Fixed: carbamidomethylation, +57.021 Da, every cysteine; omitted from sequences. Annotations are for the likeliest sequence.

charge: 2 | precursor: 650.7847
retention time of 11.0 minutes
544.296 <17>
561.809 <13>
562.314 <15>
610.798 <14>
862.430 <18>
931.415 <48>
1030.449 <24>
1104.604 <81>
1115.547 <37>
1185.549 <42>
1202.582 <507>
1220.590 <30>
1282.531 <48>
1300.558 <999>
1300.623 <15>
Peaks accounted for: y(7) (862.430), y(9) +RS[+79.9663] (1185.549), b(8)-98 (931.415), precursor (1300.558)
Rank 1: DRS[+79.9663]PIRGS[+79.9663]PR
Probability correct: 90%
Modified residues: phosphorylation on S3 and phosphorylation on S8
Molecular formula: C46H83N19O21P2
Calculated mass: 1299.5486 Da
Precursor mass error: +4.8 ppm
Backbone bonds with an ion: 2 of 9
Observed mass: 1299.555 Da
Residues the ladder does not order: R2-S3, P4-R10

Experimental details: Derived from Homo sapiens. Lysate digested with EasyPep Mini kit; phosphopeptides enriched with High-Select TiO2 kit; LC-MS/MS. Conditions of this sample: strain: HEK293T; material: cell lysate; extract: TiO2 phosphopeptide enrichment. Peptides were generated by digestion with trypsin.